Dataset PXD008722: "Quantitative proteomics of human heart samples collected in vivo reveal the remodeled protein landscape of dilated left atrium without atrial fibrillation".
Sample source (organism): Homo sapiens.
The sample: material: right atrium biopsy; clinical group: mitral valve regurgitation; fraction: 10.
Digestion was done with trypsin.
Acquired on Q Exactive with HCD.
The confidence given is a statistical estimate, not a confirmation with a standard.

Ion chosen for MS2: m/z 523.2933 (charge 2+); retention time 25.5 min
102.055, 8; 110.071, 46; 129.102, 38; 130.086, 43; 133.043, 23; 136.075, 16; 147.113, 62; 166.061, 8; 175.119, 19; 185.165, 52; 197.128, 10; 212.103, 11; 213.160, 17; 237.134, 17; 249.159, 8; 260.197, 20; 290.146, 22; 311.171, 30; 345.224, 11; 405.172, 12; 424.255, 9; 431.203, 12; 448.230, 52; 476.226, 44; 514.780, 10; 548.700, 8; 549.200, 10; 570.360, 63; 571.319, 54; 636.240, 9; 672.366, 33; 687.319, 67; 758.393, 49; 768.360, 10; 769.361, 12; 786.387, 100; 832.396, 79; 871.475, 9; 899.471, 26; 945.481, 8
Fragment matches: {"b7": 786.387, "b6": 687.319, "y5": 570.360, "y1": 147.113, "a4": 448.230, "a7": 758.393, "imm(H)": 110.071, "b4": 476.226, "y1-17": 130.086, "y1-18": 129.102, "a3": 311.171, "b8": 899.471, "y2": 260.197, "b7-17": 769.361, "int(PN)": 212.103, "a2": 197.128, "prec-17(2+)": 514.780, "int(PNVI)": 424.255, "a8": 871.475}
Peptide: [-17.0265]-QLNHPNVIK (confidence 99%)
PTMs: cyclisation to pyroglutamate on the N-terminus | Theoretical neutral mass: 1044.5716 Da | Error: +0.4 ppm | Share of listed intensity explained: 62% | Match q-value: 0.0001 | Organism: Homo sapiens | Observed mass: 1044.572 Da
Probably co-isolated: VLC[+57.0215]TPEGIR/2 at m/z 522.78, with y1 175.119, b2 213.160, y3 345.224, y5 571.319, y6 672.366, y7 832.396, y8 945.481